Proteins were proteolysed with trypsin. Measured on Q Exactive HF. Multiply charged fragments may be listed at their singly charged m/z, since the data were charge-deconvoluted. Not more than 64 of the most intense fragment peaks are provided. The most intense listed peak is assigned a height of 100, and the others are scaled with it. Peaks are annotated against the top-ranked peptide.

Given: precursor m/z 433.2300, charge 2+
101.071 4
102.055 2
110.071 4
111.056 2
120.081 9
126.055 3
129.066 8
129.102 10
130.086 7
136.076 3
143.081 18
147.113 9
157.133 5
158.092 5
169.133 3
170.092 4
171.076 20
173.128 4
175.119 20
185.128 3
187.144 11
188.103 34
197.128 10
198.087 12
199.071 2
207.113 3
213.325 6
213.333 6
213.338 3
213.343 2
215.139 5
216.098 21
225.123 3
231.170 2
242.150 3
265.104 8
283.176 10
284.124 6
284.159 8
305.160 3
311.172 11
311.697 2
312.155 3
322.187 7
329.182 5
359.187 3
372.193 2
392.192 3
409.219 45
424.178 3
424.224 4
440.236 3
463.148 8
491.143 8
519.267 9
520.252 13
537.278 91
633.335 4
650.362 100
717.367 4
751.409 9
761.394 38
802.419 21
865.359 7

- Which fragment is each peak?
  y1 175.119
y2 322.187
y3 409.219
y4 537.278
y5 650.362
y6 751.409
b2 216.098
b3 329.182
y1-17 158.092
y2-17 305.160
y3-17 392.192
y4-18 519.267
y4-17 520.252
y5-17 633.335
b2-18 198.087
b2-17 199.071
b3-18 311.172
b3-17 312.155
a2 188.103
prec-18^2 424.224
int TL-28 187.144
int TL-18 197.128
int TL 215.139
int LQ 242.150
Imm-Q 101.071
Imm-F 120.081

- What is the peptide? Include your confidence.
  NTLQSFR
Confidence: near certain
Runners-up: n/a